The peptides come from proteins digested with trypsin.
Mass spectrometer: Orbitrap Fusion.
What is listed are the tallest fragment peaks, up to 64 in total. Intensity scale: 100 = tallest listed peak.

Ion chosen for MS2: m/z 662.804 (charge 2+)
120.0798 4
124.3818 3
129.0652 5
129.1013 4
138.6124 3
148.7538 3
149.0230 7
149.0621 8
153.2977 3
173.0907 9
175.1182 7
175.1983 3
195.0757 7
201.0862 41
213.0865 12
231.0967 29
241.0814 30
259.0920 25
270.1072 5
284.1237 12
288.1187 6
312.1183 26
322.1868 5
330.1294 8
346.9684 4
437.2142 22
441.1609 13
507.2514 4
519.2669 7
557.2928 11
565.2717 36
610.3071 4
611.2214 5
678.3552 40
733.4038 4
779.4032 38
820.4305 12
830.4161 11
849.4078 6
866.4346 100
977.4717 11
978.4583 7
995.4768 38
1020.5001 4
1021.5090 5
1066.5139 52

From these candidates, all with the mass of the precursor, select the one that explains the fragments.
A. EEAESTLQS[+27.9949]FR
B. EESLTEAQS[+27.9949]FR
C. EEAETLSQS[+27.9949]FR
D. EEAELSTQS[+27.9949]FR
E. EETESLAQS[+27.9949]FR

EEAESTLQS[+27.9949]FR, candidate A.

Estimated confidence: 90%
Fragment assignments:
  175.1182 y1
  322.1868 y2
  437.2142 y3
  565.2717 y4
  678.3552 y5
  779.4032 y6
  866.4346 y7
  995.4768 y8
  1066.5139 y9
  259.0920 b2
  330.1294 b3
  849.4078 y7-17
  977.4717 y8-18
  978.4583 y8-17
  241.0814 b2-18
  312.1183 b3-18
  441.1609 b4-18
  231.0967 a2
  173.0907 int EA-28
  201.0862 int EA
  270.1072 int AES-18
  288.1187 int AES
  120.0798 Imm-F